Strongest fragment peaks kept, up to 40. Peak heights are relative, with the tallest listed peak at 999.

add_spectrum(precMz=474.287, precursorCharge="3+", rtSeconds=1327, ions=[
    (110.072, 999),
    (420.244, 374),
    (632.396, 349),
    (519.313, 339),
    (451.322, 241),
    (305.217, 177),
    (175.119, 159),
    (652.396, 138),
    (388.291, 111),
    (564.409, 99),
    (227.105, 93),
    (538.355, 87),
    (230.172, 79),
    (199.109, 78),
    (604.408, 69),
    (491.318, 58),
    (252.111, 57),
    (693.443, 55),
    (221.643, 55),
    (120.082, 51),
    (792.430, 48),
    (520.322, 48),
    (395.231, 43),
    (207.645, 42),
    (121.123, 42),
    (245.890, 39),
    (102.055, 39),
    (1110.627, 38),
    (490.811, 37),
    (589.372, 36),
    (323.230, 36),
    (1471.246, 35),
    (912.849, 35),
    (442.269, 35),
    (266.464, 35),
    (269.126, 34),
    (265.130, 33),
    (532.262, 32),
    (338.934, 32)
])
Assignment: (tmtpro)-DVIHNSK(tmtpro)
Probability: 99%
Formula: C50[13C]14H107N13[15N]4O18
Calculated mass: 1419.8331 Da
Backbone bonds with an ion: 6 of 6
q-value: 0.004
Protein's organism: Mus musculus
Observed mass: 1419.839 Da
Order taken from the database: none
Assigned peaks:
451.322 → y1
538.355 → y2
652.396 → y3
395.231 → y4^2
420.244 → b1
519.313 → b2
632.396 → b3
491.318 → a2
604.408 → a3
252.111 → internal HN
110.072 → H immonium
305.217 → tag ion

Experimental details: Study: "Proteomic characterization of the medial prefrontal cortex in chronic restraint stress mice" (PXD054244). The origin of the sample is Mus musculus. Conditions of this sample: material: medial prefrontal cortex. The digestion used trypsin. Mass spectrometer used: Orbitrap Fusion Lumos.